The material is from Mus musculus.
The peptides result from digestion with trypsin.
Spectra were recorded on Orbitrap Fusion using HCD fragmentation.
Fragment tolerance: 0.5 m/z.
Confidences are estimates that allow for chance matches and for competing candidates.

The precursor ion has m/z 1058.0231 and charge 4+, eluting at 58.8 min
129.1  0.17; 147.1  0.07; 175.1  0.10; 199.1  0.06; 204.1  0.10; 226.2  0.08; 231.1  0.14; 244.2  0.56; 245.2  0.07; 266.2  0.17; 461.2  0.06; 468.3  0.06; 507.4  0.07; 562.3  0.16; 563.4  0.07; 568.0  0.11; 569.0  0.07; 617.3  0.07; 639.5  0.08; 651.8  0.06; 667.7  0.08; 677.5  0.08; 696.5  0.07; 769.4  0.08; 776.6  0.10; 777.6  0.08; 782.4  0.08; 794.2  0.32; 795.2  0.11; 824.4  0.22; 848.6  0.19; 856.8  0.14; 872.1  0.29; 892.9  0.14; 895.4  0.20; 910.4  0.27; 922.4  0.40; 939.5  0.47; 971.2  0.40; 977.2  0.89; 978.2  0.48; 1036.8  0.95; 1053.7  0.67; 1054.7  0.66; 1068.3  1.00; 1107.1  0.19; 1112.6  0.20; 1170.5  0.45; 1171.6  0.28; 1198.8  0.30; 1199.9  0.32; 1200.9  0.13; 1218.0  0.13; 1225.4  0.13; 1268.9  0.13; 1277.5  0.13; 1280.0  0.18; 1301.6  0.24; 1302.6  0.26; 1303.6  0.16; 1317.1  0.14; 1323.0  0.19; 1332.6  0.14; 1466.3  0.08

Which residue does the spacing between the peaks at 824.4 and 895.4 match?
They sit 71.0 apart, and that matches alanine (A) (residue mass 71.0).

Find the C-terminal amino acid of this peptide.
K, lysine.

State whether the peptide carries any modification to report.
No, nothing to report.

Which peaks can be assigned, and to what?
m/z 147.1: y_1
m/z 461.2: y_4
m/z 231.1: y_4^2+
m/z 562.3: y_5
m/z 677.5: y_6
m/z 824.4: y_7
m/z 895.4: y_8
m/z 1170.5: y_11
m/z 1301.6: y_12
m/z 651.8: y_12^2+
m/z 266.2: b_2
m/z 507.4: b_4
m/z 468.3: b_8^2+
m/z 794.2: b_14^2+
m/z 1107.1: b_19^2+
m/z 776.6: b_20^3+
m/z 910.4: b_24^3+
m/z 939.5: b_25^3+
m/z 977.2: b_26^3+
m/z 129.1: y_1-H2O
m/z 1198.8: b_21-H2O^2+
m/z 872.1: b_23^3+ or b_15^2+
m/z 1053.7: parent-H2O^4+
m/z 563.4: y_5 M+1
m/z 1171.6: y_11 M+1

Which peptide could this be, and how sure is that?
1) KHQLLEADISAHEDRLKDLNSQADSLMTSSAFDTSQVK (0.99)

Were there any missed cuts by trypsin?
3 found, after K1, R15 and K17.

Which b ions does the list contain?
b2, b4, b8, b14, b19, b20, b24, b25 and b26.